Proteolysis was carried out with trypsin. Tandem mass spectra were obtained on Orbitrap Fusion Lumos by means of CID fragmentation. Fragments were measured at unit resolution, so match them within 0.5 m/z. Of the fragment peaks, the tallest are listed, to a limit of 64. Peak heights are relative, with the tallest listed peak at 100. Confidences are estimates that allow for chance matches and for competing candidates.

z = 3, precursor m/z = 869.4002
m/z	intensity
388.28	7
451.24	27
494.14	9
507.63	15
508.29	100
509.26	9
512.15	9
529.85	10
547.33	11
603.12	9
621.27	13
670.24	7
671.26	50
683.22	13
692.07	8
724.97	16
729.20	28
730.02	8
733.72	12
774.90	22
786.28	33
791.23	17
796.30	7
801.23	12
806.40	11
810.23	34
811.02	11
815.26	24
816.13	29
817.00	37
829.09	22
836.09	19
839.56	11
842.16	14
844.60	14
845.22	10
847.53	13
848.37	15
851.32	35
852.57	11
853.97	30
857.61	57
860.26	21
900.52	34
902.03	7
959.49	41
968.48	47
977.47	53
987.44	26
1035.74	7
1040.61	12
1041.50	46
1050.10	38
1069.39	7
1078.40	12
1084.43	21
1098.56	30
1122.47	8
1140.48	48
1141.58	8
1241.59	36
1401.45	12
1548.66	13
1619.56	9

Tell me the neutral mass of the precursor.
Using (m/z − 1.00728) × 3, the mass is 2605.179 Da.

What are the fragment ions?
[(451.24, "y1"), (494.14, "y6++"), (508.29, "y2"), (509.26, "y2 iso1"), (529.85, "y7++"), (547.33, "b2"), (603.12, "y8++"), (621.27, "b8++"), (671.26, "y3"), (683.22, "y9++"), (724.97, "y10-H2O++"), (733.72, "y10++"), (774.90, "b10++"), (786.28, "y4"), (791.23, "b4"), (801.23, "b11-H2O++"), (806.40, "y11-H2O++"), (810.23, "b11++"), (815.26, "y11++"), (848.37, "b5"), (853.97, "b12++"), (900.52, "y5"), (902.03, "b13-H2O++"), (959.49, "b14-H2O++ or b6-H2O"), (968.48, "b14++"), (977.47, "b6"), (987.44, "y6"), (1050.10, "b15++"), (1069.39, "b16-H2O++"), (1078.40, "b16++"), (1122.47, "b7-H2O"), (1140.48, "b7"), (1141.58, "b7 iso1"), (1241.59, "b8"), (1401.45, "b9"), (1548.66, "b10"), (1619.56, "b11")]

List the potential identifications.
  (tmtpro)-LEDEGEYTC(cam)M(ox)ASNDYGK(tmtpro) (firm)

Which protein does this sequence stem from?
Titin (TTN, Q8WZ42), residues 3567 to 3583.

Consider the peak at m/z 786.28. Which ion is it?
That peak, m/z 786.28, is y4: the last 4 residues (DYGK), charge 1+.

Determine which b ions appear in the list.
b2, b4, b5, b6, b7, b8, b9, b10, b11, b12, b14, b15 and b16.

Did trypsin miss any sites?
Zero missed sites.